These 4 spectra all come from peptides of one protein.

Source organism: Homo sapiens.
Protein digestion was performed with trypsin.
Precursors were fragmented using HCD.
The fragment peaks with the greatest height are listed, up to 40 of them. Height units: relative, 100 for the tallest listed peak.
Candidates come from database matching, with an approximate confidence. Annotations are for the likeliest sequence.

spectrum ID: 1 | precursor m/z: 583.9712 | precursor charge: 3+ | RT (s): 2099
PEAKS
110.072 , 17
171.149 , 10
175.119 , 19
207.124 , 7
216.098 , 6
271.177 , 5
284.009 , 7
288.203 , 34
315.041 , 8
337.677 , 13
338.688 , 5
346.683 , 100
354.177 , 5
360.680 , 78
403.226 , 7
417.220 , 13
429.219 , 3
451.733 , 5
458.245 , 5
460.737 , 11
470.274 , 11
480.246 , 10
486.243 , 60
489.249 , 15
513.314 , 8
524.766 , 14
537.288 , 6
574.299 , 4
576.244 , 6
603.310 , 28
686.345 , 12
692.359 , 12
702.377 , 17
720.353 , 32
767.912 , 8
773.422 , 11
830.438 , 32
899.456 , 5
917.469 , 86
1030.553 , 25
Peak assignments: y1 (175.119), y2 (288.203), y5 (603.310), y6 (702.377), y7 (773.422), y8 (830.438), y9 (917.469), y10 (1030.553), b4 (429.219), b5 (486.243), b7 (720.353), b7^2 (360.680), b8^2 (417.220), b9^2 (460.737), b10^2 (489.249), b11^2 (524.766), b12^2 (574.299), y2-NH3 (271.177), y9-H2O (899.456), b9-H2O^2 (451.733), b10-H2O^2 (480.246), a5 (458.245), a7 (692.359), internal SQ (216.098), imm. H (110.072)
Candidate: RSQGGPHLSGAVGEEIR 99%

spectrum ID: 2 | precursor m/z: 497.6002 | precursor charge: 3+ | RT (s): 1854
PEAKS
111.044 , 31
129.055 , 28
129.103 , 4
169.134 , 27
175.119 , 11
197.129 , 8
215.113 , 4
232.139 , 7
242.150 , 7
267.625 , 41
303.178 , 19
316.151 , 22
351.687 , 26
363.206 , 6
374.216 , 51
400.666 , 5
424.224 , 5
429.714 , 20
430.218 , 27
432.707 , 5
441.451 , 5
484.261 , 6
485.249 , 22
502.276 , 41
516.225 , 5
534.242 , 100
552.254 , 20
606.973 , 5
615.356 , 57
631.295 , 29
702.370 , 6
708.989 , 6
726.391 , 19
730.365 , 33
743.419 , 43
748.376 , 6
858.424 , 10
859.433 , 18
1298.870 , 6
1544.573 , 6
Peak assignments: y1 (175.119), y2 (232.139), y3 (303.178), y4 (374.216), y5 (502.276), y6 (615.356), y7 (743.419), b4 (552.254), b6 (748.376), y2-NH3 (215.113), y5-NH3 (485.249), y7-NH3 (726.391), b4-H2O (534.242), b4-H2O^2 (267.625), b5-H2O (631.295), b5-H2O^2 (316.151), b6-H2O (730.365), b7-H2O (858.424), b7-H2O^2 (429.714), internal PV-CO (169.134), internal PV (197.129), internal QL (242.150)
Candidate: [+42.0106]-RHTDPVQLQAAGR 99%

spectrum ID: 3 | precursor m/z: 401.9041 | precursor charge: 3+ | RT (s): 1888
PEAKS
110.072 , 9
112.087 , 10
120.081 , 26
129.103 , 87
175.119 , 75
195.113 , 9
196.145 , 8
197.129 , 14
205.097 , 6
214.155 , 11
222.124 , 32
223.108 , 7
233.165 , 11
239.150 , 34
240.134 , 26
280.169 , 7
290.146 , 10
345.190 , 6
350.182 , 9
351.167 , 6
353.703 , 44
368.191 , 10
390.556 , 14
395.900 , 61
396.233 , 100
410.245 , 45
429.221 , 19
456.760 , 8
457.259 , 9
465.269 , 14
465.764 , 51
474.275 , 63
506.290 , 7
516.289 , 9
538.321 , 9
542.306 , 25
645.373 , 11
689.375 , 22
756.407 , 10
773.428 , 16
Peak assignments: y1 (175.119), y2 (290.146), y4^2 (280.169), y5^2 (353.703), y6^2 (410.245), y7^2 (474.275), y8^2 (538.321), b5 (645.373), y3-NH3 (429.221), y4-NH3 (542.306), y5-NH3 (689.375), y5-NH3^2 (345.190), y7-H2O^2 (465.269), y7-NH3^2 (465.764), b2-H2O (239.150), b2-NH3 (240.134), b2-H2O^2 (120.081), b3-NH3 (368.191), b8-H2O^2 (506.290), precursor-H2O^3 (395.900), imm. R-NH3 (112.087)
Candidate: QKQIFLRDR 99%

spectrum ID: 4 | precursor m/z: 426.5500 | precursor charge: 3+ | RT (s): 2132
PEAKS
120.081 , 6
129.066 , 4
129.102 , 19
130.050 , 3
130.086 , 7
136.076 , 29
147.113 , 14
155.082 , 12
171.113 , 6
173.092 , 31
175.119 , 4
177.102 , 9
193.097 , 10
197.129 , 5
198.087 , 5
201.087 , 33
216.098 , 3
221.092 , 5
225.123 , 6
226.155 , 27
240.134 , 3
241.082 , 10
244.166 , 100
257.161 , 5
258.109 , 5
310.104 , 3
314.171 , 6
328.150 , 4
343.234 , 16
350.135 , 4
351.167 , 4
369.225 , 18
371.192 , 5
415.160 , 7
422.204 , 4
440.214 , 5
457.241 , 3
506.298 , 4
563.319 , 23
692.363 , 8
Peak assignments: y1 (147.113), y2 (244.166), y3 (343.234), y4 (506.298), y5 (563.319), y6 (692.363), b2 (201.087), b3 (314.171), b4 (371.192), y1-H2O (129.102), y1-NH3 (130.086), y2-H2O (226.155), b5-H2O (440.214), a2 (173.092), internal LG (171.113), internal GY-CO (193.097), internal VP (197.129), internal SQ-H2O (198.087), internal SQ (216.098), internal GY (221.092), internal QE (258.109), internal EGY (350.135), imm. Y (136.076)
Candidate: AELGSQEGYVPK 99%

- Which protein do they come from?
  GRB2-related adapter protein 2 (GRAP2, O75791).

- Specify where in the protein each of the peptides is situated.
  AELGSQEGYVPK (37-48), QKQIFLRDR (140-148), RSQGGPHLSGAVGEEIR (163-179), RHTDPVQLQAAGR (260-272).

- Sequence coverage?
  Of 330 residues, they cover 51 (15%).